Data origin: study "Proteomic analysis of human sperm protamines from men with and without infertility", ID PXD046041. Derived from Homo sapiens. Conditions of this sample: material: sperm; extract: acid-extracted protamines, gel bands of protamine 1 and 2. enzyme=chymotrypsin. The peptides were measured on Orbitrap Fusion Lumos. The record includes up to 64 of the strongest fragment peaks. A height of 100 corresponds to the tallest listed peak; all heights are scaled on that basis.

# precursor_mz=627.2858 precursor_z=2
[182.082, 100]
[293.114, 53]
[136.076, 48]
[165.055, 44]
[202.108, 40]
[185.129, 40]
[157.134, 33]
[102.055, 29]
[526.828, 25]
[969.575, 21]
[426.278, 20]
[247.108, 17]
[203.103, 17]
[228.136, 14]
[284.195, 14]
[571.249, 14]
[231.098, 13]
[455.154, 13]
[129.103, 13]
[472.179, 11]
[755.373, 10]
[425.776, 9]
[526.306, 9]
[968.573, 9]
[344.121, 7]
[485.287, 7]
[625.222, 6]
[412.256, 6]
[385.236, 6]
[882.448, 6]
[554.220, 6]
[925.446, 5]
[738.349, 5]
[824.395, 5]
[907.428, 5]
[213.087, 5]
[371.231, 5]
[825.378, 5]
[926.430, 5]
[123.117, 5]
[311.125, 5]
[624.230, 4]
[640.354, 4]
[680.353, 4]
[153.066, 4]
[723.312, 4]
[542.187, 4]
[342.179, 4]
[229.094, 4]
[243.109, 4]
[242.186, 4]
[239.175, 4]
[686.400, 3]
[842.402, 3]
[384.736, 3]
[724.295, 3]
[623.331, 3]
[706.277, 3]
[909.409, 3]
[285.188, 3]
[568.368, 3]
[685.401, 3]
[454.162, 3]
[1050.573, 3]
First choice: AIVQNNDSTEY (near certain)
PTMs: none; Chemical formula: C52H80N14O22; Monoisotopic mass: 1252.5572 Da; Explained intensity: 56%; Taxon: Bos taurus; Observed mass: 1252.557 Da; Peptide ends: one end was not made by the enzyme; Residues the ladder does not order: A1-I2, N5-D7
What each peak is:
102.055,imm. E
136.076,imm. Y
157.134,a2
182.082,y1
185.129,b2
203.103,internal-TE-CO
213.087,internal-TE-H2O
228.136,internal-VQ
229.094,internal-NN
231.098,internal-TE
243.109,internal-QN
284.195,b3
293.114,y2-H2O
311.125,y2
342.179,internal-VQN
344.121,internal-NND
412.256,b4
472.179,internal-QNND
738.349,b7-NH3
755.373,b7
824.395,b8-H2O
825.378,b8-NH3
842.402,b8
925.446,b9-H2O
926.430,b9-NH3